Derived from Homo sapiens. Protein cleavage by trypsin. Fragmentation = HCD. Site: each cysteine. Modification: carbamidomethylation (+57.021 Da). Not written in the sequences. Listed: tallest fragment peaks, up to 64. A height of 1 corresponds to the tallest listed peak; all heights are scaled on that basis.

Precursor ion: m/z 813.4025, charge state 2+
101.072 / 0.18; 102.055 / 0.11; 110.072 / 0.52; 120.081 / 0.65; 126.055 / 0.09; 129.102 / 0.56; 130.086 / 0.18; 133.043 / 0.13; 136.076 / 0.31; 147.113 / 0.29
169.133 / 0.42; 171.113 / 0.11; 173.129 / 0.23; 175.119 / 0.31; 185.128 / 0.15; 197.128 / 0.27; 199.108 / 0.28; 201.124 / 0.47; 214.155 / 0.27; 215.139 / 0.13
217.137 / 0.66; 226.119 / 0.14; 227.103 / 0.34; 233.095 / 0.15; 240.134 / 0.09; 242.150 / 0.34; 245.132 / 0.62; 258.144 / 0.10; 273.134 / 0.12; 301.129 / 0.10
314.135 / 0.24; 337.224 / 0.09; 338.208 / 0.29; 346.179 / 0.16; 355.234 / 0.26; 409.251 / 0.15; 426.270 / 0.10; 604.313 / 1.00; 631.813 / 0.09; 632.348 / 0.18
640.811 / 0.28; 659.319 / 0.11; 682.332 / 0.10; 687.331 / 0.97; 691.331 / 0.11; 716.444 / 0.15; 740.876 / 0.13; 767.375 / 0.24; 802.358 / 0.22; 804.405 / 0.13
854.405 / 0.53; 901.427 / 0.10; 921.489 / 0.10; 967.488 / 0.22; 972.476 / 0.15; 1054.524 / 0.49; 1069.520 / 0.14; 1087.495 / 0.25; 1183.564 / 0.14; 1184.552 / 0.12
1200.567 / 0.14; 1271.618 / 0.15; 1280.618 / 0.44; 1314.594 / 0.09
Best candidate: IMTPESLSYPSCLK - very strong, 99%
Precursor mass error: +3.9 ppm | Bond coverage: 9 of 13 | Taxon: Homo sapiens | Precursor neutral mass: 1624.790 Da | Stretches of unproven order: I1-M2, P10-L13
Matched peaks:
  102.06 imm(E)
  129.10 y1-H2O
  130.09 y1-NH3
  133.04 imm(C(cam))
  136.08 imm(Y)
  147.11 y1
  217.14 a2
  245.13 b2
  314.14 internal PES
  346.18 b3
  604.31 y5
  631.81 y11-H2O++
  640.81 y11++
  682.33 y12-H2O++
  691.33 y12++
  767.38 y6
  854.41 y7
  967.49 y8
  1054.52 y9
  1183.56 y10
  1280.62 y11
Probable second peptide in the scan: QLLALDAVDPQGEEK (2+), giving b2 242.15, b3 355.23, b4 426.27, y6 687.33, y7 802.36, y8 901.43, y10 1087.50, y11 1200.57